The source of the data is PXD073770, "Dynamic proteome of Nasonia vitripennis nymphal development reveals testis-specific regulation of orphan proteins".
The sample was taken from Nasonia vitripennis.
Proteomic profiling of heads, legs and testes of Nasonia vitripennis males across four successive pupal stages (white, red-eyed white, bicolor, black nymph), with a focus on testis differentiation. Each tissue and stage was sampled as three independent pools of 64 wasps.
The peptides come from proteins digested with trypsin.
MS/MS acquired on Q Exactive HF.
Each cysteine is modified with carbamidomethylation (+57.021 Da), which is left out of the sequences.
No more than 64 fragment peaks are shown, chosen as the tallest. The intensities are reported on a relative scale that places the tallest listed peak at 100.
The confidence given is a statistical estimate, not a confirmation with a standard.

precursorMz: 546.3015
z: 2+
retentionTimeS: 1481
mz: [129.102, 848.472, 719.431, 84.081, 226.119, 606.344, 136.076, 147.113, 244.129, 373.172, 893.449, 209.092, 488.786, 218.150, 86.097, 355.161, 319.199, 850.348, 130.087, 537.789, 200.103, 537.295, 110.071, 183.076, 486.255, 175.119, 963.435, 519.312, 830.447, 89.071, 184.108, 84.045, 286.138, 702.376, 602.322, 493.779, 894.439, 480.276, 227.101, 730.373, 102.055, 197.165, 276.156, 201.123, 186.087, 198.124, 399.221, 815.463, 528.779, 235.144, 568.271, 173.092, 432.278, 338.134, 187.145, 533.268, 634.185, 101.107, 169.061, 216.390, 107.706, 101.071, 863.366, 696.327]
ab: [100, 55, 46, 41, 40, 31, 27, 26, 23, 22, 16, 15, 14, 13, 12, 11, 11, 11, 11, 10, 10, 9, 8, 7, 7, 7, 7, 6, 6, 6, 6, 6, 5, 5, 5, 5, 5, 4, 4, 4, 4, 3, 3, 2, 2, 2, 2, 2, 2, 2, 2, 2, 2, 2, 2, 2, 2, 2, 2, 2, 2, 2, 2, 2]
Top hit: DKELSSLTAK - 0.99
Mods: none
Theoretical neutral mass: 1090.5870 Da
Precursor error: +1.3 ppm
Cleavages seen: 9 of 9
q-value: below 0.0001
Marked peaks: 147.113 (y1 +K) | 218.150 (y2 +A) | 319.199 (y3 +T) | 432.278 (y4 +L) | 519.312 (y5 +S) | 606.344 (y6 +S) | 719.431 (y7 +L) | 848.472 (y8 +E) | 488.786 (y9^2 +K) | 244.129 (b2 +DK) | 373.172 (b3 +E) | 486.255 (b4 +L) | 129.102 (y1-18) | 130.087 (y1-17) | 201.123 (y2-17) | 480.276 (y9-17^2) | 226.119 (b2-18) | 227.101 (b2-17) | 355.161 (b3-18) | 537.295 (prec-18^2) | 537.789 (prec-17^2) | 173.092 (int TA) | 84.045 (Imm-E-18) | 84.081 (Imm-K-17) | 86.097 (Imm-L/I) | 101.107 (Imm-K) | 102.055 (Imm-E)